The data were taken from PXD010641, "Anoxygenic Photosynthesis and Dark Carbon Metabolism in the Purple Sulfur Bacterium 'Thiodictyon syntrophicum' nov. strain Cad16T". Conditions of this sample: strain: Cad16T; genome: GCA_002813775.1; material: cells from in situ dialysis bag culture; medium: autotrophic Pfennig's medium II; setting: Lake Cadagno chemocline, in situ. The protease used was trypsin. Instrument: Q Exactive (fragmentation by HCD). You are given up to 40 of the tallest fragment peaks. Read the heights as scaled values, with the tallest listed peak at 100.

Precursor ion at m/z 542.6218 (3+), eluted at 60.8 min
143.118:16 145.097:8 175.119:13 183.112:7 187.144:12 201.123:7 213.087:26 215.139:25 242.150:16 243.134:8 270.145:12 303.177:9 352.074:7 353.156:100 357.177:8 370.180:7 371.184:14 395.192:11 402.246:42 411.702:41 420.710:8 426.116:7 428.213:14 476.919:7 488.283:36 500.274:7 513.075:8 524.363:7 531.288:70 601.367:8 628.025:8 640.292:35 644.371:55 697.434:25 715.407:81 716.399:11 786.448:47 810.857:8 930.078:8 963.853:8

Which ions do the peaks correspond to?
  175.119 y1
  303.177 y2
  402.246 y3
  531.288 y4
  644.371 y5
  715.407 y6
  786.448 y7
  242.150 b2
  357.177 b3
  428.213 b4
  640.292 b6
  183.112 internal VT-H2O
  201.123 internal VT
  213.087 internal PD
  215.139 internal IE-CO
  243.134 internal IE

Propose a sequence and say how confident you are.
#1 LQDAPDVTAAIEVQR (0.99)

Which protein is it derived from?
peptidylprolyl isomerase (THSYN_19480, A0A2K8UCW5), residues 104 to 118.

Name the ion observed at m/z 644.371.
Identity of m/z 644.371: y5 - the last 5 residues (IEVQR), charge 1+.

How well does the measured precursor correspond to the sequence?
Expected m/z 542.6213; deviation +0.9 ppm.